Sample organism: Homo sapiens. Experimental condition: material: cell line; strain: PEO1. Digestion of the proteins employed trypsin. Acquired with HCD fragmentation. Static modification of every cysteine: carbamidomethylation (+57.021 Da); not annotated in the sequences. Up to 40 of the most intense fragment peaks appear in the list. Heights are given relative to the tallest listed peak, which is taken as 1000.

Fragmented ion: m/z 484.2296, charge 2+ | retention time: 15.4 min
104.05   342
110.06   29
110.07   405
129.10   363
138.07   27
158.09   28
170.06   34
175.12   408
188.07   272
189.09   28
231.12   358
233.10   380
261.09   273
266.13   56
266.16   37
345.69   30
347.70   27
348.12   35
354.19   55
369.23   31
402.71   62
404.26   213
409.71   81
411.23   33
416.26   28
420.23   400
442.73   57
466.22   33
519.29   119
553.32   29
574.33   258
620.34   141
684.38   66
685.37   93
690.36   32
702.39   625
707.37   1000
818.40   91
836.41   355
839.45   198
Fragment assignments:
y1 +R: 175.12
y3 +TK: 404.26
y4 +D: 519.29
y5 +T: 620.34
y6 +S: 707.37
y6++: 354.19
y7 +E: 836.41
b2 +ME: 261.09
b3 +S: 348.12
y1-NH3: 158.09
y7-H2O: 818.40
y7-H2O++: 409.71
a2: 233.10
int(ST): 189.09
Imm-M: 104.05
Peptide: MESTDTKR
Chance of being right: 0.99
Modifications: none | Chemical formula: C37H66N12O16S | Precursor error: +0.6 ppm | Intensity explained: 50% | Bonds covered: 6 of 7 | Species: Homo sapiens